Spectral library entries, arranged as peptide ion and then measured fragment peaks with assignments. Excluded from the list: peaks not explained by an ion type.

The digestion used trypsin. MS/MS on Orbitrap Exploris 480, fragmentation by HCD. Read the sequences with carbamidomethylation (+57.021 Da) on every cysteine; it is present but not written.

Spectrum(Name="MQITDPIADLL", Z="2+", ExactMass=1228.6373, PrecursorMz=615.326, m_z=[132.101, 227.174, 245.185, 260.105, 300.152, 373.188, 397.206, 571.246, 589.258, 686.312, 771.405, 799.398], int=[866, 268, 534, 999, 215, 343, 702, 217, 720, 598, 214, 228], assignment=["y1+", "y2-H2O+", "y2+", "b2+", "int(IAD)", "b3+", "int(DPIA)", "b5-H2O+", "b5+", "b6+", "a7+", "b7+"])
Est. probability: 99%

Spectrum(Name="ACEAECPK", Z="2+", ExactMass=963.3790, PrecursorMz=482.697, m_z=[129.102, 130.086, 133.043, 147.112, 204.080, 226.155, 232.075, 244.165, 361.118, 404.195, 438.171, 447.182, 604.275, 715.309, 733.318], int=[999, 211, 182, 295, 182, 80, 178, 486, 82, 187, 85, 77, 351, 107, 439], assignment=["y1-H2O+", "y1-NH3+", "immonium C(cam)", "y1+", "a2+", "y2-H2O+", "b2+", "y2+", "b3+", "y3+", "y7-H2O++", "y7++", "y5+", "y6-H2O+", "y6+"])
Est. probability: 99%